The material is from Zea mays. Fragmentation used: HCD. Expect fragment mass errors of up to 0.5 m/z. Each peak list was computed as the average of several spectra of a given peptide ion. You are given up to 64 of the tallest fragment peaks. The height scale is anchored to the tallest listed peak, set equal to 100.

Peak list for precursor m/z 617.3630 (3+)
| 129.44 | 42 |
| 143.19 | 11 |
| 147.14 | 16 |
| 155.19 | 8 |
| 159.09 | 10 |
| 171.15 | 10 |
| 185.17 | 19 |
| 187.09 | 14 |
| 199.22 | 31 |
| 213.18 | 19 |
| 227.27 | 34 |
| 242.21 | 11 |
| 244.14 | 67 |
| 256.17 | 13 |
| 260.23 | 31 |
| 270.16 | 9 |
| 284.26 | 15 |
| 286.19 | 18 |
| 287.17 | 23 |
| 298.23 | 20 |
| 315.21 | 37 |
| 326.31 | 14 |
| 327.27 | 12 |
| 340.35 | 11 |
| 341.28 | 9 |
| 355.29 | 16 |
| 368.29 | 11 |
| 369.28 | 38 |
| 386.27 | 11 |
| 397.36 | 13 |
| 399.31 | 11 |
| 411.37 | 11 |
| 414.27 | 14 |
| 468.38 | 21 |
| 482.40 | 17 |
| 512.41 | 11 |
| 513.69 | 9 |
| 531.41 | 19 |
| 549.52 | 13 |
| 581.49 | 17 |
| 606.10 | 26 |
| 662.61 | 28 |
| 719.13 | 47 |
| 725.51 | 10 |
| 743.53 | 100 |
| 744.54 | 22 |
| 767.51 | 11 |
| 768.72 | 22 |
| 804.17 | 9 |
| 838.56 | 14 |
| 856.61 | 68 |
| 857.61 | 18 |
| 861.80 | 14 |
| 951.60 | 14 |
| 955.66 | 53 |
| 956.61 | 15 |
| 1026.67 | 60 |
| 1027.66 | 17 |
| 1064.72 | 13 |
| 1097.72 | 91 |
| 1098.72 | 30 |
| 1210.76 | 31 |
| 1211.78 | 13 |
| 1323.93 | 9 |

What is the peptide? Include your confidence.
{"GADAVLLIAAVLPDRDIK": 0.99}

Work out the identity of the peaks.
y6 at 743.53, y10 at 1097.72, y7 at 856.61, b3 at 244.14, y9 at 1026.67, y8 at 955.66, y13++ at 719.13, b4 at 315.21, y2 at 260.23, y11 at 1210.76, y10 13C at 1098.72, y12++ at 662.61, y11++ at 606.10, a4 at 287.17, y6 13C at 744.54, y14++ at 768.72, y4 at 531.41, y7 13C at 857.61, y9 13C at 1027.66, y1 at 147.14, y8 13C at 956.61, b5 at 414.27, y16++ at 861.80, y7-H2O at 838.56, y11 13C at 1211.78, y10++ at 549.52, a5 at 386.27, y2-H2O at 242.21, y6-H2O or a8 at 725.51, y15++ at 804.17, y12 at 1323.93

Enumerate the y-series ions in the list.
y1, y2, y4, y6, y7, y8, y9, y10, y11, y12, y13, y14, y15 and y16.

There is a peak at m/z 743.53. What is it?
The peak at m/z 743.53 belongs to y6, i.e. the last 6 residues (PDRDIK), charge 1+.

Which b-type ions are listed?
b3, b4 and b5.

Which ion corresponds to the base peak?
The annotation at m/z 743.53 is y6, which stands for the last 6 residues (PDRDIK), charge 1+.